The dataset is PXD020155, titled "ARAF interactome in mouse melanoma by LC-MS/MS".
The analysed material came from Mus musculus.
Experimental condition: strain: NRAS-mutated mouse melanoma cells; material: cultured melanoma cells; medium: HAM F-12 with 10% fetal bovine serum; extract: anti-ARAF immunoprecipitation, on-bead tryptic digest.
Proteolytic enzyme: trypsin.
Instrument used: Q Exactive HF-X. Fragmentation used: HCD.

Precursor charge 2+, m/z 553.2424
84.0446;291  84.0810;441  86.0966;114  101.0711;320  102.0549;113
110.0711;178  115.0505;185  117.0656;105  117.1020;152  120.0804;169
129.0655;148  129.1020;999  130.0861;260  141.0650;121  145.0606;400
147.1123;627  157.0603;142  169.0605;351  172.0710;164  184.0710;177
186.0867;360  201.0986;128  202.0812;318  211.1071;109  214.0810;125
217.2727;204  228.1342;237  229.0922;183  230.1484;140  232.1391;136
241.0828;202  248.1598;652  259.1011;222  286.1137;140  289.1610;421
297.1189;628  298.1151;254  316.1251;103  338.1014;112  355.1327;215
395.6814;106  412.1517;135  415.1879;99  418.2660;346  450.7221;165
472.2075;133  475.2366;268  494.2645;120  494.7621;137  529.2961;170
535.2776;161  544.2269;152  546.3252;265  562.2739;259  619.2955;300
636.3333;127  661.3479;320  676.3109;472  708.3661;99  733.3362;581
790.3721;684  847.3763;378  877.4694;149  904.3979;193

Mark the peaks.
232.1391  y2
289.1610  y3
475.2366  y4
562.2739  y5
619.2955  y6
676.3109  y7
733.3362  y8
790.3721  y9
395.6814  y9++
847.3763  y10
904.3979  y11
145.0606  b2
202.0812  b3
259.1011  b4
316.1251  b5
415.1879  y10-H2O++
472.2075  y12-H2O++
184.0710  b3-H2O
298.1151  b5-H2O
355.1327  b6-H2O
412.1517  b7-H2O
117.0656  a2
544.2269  parent-H2O++
172.0710  internal GGG
229.0922  internal GGGG

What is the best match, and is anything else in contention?
- SGGGGGGGGSWGGR (99%)

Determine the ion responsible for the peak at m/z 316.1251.
m/z 316.1251 is assigned as b5, that is, the first 5 residues (SGGGG), charge 1+.

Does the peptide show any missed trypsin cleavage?
Missed sites: 0.

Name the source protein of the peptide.
Heterogeneous nuclear ribonucleoprotein A0 (Hnrnpa0, Q9CX86), residues 273 to 286.